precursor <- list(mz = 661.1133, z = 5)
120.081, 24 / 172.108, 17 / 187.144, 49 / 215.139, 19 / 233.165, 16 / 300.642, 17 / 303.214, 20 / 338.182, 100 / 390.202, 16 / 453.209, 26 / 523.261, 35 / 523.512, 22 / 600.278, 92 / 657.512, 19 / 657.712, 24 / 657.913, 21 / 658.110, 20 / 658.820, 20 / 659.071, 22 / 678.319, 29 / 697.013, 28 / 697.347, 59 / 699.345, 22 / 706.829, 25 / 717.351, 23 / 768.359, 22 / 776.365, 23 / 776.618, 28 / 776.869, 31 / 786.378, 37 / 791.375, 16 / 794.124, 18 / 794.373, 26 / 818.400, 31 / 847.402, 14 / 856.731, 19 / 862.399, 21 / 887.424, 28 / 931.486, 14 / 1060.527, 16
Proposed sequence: none found
Observed mass: 3300.530 Da

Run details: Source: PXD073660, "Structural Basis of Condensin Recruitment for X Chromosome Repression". The biological source of the sample is Caenorhabditis elegans. Recombinant proteins cross-linked with 0.5 mM BS3, cross-linked bands excised from SDS-PAGE, in-gel trypsin digest; Vanquish Neo with 50 cm µPAC Neo column, 60 min gradient; Orbitrap Ascend DDA, stepped HCD. Recorded for this sample: treatment: BS3 cross-linking; dose: 0.5 mM BS3; extract: in-gel trypsin digest of cross-linked bands. Digestion was done with trypsin. Source instrument: Orbitrap Ascend.